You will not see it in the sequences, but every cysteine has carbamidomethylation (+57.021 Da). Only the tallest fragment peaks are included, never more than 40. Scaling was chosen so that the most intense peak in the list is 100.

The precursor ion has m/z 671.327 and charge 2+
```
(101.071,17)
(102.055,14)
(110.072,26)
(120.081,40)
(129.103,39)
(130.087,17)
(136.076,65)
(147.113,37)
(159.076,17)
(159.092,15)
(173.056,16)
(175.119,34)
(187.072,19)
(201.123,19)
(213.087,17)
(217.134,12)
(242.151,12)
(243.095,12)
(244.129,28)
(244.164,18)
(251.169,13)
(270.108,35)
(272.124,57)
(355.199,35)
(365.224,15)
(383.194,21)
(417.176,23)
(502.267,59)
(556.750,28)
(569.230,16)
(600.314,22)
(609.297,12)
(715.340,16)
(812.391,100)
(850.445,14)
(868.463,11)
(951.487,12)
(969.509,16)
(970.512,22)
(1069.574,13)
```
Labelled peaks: 147.113 (y1); 244.164 (y2); 600.314 (y6); 715.340 (y7); 812.391 (y8); 417.176 (b4); 129.103 (y1-H2O); 130.087 (y1-NH3); 355.199 (y3-NH3); 609.297 (b6-H2O); 217.134 (a2); 270.108 (int PDG); 383.194 (int PDGI); 569.230 (int PN(+0.98)GGNQ); 101.071 (immonium Q); 120.081 (immonium F)
Suggested sequence: FPDGIPN(+0.98)GGNQPK
How sure: secure, 98%
Modified residues: deamidation on N7
Elemental formula: C59H88N16O20
Theoretical neutral mass: 1340.6361 Da
Explained intensity: 45%
Bond coverage: 6 of 12
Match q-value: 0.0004
Source protein: Cuticle collagen rol-6 (rol-6, P20784)
Location: 106-118
Measured neutral mass: 1340.639 Da

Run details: Organisms in this study: Caenorhabditis elegans and Homo sapiens. Digestion: trypsin. Note that the data were acquired on Q Exactive HF with HCD fragmentation.